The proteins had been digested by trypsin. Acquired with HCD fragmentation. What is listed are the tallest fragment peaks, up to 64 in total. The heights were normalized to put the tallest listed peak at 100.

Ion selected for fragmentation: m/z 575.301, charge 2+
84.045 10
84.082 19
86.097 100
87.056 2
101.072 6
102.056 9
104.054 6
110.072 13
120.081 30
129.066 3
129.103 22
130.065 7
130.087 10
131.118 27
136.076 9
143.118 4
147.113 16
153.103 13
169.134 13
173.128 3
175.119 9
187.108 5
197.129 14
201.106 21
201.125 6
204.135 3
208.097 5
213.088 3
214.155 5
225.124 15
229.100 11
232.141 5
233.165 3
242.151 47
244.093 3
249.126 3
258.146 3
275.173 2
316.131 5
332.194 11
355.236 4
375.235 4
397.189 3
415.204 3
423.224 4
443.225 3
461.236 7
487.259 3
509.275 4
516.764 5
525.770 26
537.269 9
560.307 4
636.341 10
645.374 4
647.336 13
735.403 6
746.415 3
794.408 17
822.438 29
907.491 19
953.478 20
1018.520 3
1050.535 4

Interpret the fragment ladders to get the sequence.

The neutral mass of the precursor (m/z 575.301, 2+) is 1148.587 Da.

Reading the y ions from the C-terminus, with water plus a proton (19.018) as the start:
y1 147.113: +128.095 = K
y3 423.224: +276.111 = possibly E + F
y4 537.269: +114.045 = N
y5 636.341: +99.072 = V
y6 735.403: +99.062 = V
y7 822.438: +87.035 = S
y8 953.478: +131.040 = M
y9 1050.535: +97.057 = P
Step from the last y ion to MH+: 99.06 = V

b series, N-terminal residue first, counted from a proton (1.007):
b2 197.129: +196.122 = possibly P + V
b4 415.204: +218.075 = possibly A + M(+15.99), or M + S

That gives VPMSVVN[276.111 Da]K; these steps do not settle the rest.

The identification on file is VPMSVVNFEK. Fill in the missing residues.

- FE: calculated 276.111, observed 276.111
Calculated mass 1148.590 Da; observed 1148.587 Da.

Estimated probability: 99%
Identified fragments:
- 147.113: y1
- 423.224: y3
- 537.269: y4
- 636.341: y5
- 735.403: y6
- 822.438: y7
- 953.478: y8
- 1050.535: y9
- 525.770: y9 2+
- 197.129: b2
- 415.204: b4
- 129.103: y1-H2O
- 130.087: y1-NH3
- 258.146: y2-H2O
- 516.764: y9-H2O 2+
- 397.189: b4-H2O
- 169.134: a2
- 316.131: int(PMS)
- 84.045: E-H2O immonium
- 84.082: K-NH3 immonium
- 87.056: N immonium
- 102.056: E immonium
- 104.054: M immonium
- 120.081: F immonium